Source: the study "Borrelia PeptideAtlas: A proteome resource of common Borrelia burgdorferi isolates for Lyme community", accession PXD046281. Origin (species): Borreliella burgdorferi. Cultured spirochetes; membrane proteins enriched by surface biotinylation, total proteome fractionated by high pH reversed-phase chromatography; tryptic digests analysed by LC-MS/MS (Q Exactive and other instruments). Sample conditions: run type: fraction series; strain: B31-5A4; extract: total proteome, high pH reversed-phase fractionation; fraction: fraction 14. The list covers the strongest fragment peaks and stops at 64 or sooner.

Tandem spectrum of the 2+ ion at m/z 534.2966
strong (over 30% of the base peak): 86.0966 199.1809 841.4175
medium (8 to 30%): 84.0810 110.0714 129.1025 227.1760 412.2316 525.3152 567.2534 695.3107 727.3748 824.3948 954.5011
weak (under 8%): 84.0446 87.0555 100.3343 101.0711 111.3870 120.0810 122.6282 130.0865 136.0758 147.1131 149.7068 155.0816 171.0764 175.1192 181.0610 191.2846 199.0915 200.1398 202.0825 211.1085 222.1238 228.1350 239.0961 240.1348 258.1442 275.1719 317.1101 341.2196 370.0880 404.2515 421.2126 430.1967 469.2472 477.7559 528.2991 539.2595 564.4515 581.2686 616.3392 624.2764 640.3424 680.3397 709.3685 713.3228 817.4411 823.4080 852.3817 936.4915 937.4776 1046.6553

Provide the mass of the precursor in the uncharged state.
Take the m/z, subtract 1.00728, multiply what remains by 2, and you get 1066.579 Da.

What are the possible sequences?
IINSN(deam)LHGAK
P(correct): 0.99
Competing matches: none

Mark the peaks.
y1 147.1131; y3 275.1719; y4 412.2316; y5 525.3152; y6 640.3424; y7 727.3748; y8 841.4175; y8++ 421.2126; y9 954.5011; y9++ 477.7559; b2 227.1760; b3 341.2196; y1-H2O 129.1025; y1-NH3 130.0865; y2-H2O 200.1398; y3-NH3 258.1442; y7-H2O 709.3685; y8-H2O 823.4080; y8-NH3 824.3948; y9-H2O 936.4915; y9-NH3 937.4776; a2 199.1809; NS internal 202.0825; IN internal 228.1350; NSN(deam) internal 317.1101; INSN(deam) internal 430.1967; imm. K-NH3 84.0810; imm. L/I 86.0966; imm. N 87.0555; imm. H 110.0714

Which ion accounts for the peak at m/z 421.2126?
Peak m/z 421.2126 -> y8++: the last 8 residues (NSNLHGAK), charge 2+.